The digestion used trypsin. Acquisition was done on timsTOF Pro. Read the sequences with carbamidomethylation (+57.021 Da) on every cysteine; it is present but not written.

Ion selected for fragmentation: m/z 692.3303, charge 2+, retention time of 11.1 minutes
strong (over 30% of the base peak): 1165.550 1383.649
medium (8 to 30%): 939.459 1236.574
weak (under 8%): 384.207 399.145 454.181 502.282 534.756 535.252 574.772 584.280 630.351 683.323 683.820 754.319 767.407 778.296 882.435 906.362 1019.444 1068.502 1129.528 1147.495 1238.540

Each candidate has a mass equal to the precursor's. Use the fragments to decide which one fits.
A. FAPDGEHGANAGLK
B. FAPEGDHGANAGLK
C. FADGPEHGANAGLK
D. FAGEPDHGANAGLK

The answer is FAPEGDHGANAGLK, option B. In terms of matched b and y ions, the counts are 8 for A, 10 for B, 6 for C and 7 for D.

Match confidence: almost certain
Identified fragments: y7 = 630.35, y8 = 767.41, y8++ = 384.21, y9 = 882.44, y10 = 939.46, y11 = 1068.50, y11++ = 534.76, y12 = 1165.55, y13 = 1236.57, b7 = 754.32, y12-NH3++ = 574.77, parent-H2O++ = 683.32, parent-NH3++ = 683.82, parent = 1383.65, PEGD internal = 399.15